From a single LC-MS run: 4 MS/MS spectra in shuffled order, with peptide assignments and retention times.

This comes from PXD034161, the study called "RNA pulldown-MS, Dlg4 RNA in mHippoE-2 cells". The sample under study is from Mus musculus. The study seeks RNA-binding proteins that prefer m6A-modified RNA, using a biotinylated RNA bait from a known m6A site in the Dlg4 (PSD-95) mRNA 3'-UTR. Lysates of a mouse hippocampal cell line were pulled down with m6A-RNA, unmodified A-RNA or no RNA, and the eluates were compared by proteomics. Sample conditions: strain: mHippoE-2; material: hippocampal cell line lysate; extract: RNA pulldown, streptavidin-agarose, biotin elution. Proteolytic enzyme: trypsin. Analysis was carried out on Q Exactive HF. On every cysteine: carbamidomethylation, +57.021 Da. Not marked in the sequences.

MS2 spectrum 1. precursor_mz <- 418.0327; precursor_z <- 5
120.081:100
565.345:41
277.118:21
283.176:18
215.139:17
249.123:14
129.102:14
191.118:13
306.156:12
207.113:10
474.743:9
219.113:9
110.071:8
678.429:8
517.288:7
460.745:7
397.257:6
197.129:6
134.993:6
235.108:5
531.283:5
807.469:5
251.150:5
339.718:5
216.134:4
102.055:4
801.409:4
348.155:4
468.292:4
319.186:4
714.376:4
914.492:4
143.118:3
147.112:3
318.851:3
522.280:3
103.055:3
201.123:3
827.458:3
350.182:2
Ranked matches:
- FSKN(+0.98)GKDLGLAFEIPAHIK, probability 90%
Interpreted peaks: immonium E 102.055 | immonium H 110.071 | immonium F 120.081 | y1-H2O 129.102 | y1 147.112 | int(AF-CO) 191.118 | a2 207.113 | int(SK) 216.134 | int(AF) 219.113 | b2 235.108 | int(FE-CO) 249.123 | int(HI) 251.150 | int(FE) 277.118 | y5++ 283.176 | int(PAH) 306.156 | y8+++ 318.851 | y6++ 339.718 | int(AFE) 348.155 | y3 397.257 | y4 468.292 | b9++ 474.743 | b10-H2O++ 522.280 | b10++ 531.283 | y5 565.345 | y6 678.429 | b15-NH3++ 801.409 | y7 807.469
Elution time: 68.3 minutes

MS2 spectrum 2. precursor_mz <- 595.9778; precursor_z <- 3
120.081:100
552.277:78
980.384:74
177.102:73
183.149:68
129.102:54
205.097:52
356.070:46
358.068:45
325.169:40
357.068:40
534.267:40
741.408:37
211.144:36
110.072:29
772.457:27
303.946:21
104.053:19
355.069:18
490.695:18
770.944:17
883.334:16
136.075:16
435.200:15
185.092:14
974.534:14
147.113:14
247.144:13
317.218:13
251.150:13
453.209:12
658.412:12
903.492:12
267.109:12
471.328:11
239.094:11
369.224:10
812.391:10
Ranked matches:
- HEVSVPYAMNLLN(+0.98)GIK, probability 95%
Interpreted peaks: immonium M 104.053 | immonium H 110.072 | y1-H2O 129.102 | immonium Y 136.075 | y1 147.113 | b2 267.109 | y3 317.218 | b6++ 325.169 | b4-H2O 435.200 | b4 453.209 | b5-H2O 534.267 | b5 552.277 | y6 658.412 | y7 772.457 | b7 812.391 | y8 903.492 | y9 974.534
Elution time: 82.2 minutes

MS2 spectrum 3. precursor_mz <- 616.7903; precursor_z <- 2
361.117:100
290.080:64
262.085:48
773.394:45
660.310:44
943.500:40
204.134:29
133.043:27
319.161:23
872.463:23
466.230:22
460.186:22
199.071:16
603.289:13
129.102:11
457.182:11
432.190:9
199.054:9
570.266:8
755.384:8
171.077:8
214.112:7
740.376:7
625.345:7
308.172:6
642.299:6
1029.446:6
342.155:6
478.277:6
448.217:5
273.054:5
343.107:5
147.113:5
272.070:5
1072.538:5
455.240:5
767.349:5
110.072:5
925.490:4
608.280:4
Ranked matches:
- CEAVIGHFN(+0.98)GK, probability 99%
Interpreted peaks: immonium H 110.072 | y1-H2O 129.102 | a1 133.043 | y1 147.113 | y2 204.134 | a2 262.085 | b2-H2O 272.070 | b2 290.080 | int(IGH) 308.172 | y3 319.161 | int(GHF) 342.155 | b3-H2O 343.107 | b3 361.117 | a4 432.190 | y4-H2O 448.217 | int(IGHF) 455.240 | int(GHFN(+0.98)) 457.182 | b4 460.186 | y4 466.230 | y5 603.289 | precursor-NH3++ 608.280 | y6 660.310 | b7 767.349 | y7 773.394 | y8 872.463 | y9 943.500 | b9 1029.446 | y10 1072.538
Elution time: 39.0 minutes

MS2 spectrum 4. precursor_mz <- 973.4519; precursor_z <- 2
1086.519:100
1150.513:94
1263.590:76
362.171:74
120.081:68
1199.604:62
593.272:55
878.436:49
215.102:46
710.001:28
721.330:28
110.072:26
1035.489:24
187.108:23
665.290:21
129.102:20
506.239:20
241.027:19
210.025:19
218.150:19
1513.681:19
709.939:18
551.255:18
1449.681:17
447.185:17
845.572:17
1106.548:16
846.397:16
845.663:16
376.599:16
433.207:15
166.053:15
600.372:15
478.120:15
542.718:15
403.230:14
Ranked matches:
- DVFASYLN(+0.98)SNIQSPSM(+15.99)R, probability 98%
Interpreted peaks: immonium F 120.081 | a2 187.108 | b2 215.102 | b3 362.171 | b4 433.207 | y4 506.239 | y5 593.272 | b6-H2O 665.290 | y6 721.330 | y9 1035.489 | y10-CH4SO 1086.519 | y10 1150.513 | y11-CH4SO 1199.604 | y11 1263.590 | y13 1513.681
Elution time: 65.3 minutes